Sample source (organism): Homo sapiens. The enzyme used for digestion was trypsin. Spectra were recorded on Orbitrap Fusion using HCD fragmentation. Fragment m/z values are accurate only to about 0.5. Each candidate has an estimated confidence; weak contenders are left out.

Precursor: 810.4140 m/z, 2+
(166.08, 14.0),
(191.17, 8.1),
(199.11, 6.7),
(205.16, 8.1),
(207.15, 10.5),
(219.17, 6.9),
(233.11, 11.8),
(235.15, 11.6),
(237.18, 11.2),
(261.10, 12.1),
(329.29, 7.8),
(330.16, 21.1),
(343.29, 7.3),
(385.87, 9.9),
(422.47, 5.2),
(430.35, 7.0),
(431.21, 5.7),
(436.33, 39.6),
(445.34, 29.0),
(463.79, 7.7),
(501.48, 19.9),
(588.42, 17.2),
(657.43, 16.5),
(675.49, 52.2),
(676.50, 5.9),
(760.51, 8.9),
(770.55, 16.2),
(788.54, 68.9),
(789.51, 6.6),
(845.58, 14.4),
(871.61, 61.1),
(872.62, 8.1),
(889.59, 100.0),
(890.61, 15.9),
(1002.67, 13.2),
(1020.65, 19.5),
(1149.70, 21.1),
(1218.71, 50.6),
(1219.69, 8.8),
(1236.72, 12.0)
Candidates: {"[TMT6plex]-LSASSLTMESFAF": "firm, 99%"}
Mods: a TMT 6/10/11-plex tag on the N-terminus
Molecular formula: C70[13C]4H115N14[15N]O23S
Calculated monoisotopic mass: 1618.8116 Da
Mass error: +1.2 ppm
Intensity explained: 73%
Bonds covered: 12 of 12
From protein: Heterogeneous nuclear ribonucleoprotein U (HNRNPU, Q00839)
Position in protein: 306-318
Observed mass: 1618.813 Da
Specificity: one end was not made by the enzyme
Residues the ladder does not order: none
Peak labels: 166.08 y_1; 219.17 y_2-H2O; 237.18 y_2; 343.29 b_1; 430.35 b_2; 501.48 b_3; 588.42 b_4; 657.43 b_5-H2O; 675.49 b_5; 676.50 b_5 isotope; 760.51 a_6; 770.55 b_6-H2O; 788.54 b_6; 789.51 b_6 isotope; 871.61 b_7-H2O; 872.62 b_7-H2O isotope; 889.59 b_7; 890.61 b_7 isotope; 1002.67 b_8-H2O; 1020.65 b_8; 1149.70 b_9; 1218.71 b_10-H2O; 1219.69 b_10-H2O isotope; 1236.72 b_10